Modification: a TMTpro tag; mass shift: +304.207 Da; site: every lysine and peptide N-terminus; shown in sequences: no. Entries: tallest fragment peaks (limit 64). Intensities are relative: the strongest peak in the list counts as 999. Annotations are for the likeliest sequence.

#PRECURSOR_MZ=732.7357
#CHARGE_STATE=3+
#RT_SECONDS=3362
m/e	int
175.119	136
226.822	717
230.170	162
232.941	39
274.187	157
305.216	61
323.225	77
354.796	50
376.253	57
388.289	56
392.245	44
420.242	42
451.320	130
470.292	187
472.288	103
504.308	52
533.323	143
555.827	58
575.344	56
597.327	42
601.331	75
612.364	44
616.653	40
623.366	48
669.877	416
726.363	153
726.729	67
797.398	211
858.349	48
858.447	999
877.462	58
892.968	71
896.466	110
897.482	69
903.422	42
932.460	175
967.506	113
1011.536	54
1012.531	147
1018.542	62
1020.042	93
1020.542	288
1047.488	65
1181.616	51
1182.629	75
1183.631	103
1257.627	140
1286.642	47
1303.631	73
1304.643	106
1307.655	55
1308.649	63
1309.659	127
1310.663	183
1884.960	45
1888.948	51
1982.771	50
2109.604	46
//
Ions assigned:
mz,ion
175.119,y1
858.447,y7
1257.627,y11
392.245,b1
470.292,b3^2
555.827,b5^2
612.364,b6^2
669.877,b7^2
897.482,b11^2
1011.536,b13^2
726.729,p-H2O^3
305.216,whole tag
Sequences that fit:
#1 SKN[Deamidated]NGIDPQVMVER | high
Modified residues: deamidation on N3; Mass error: -0.6 ppm; Intensity explained: 32%; Cleavages seen: 7 of 13; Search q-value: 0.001; Precursor neutral mass: 2195.185 Da; Residues the ladder does not order: K2-N3, N4-G5, P8-M11, V12-E13

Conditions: Protein digestion was performed with trypsin. The mass spectrometer used for acquisition was Orbitrap Fusion Lumos.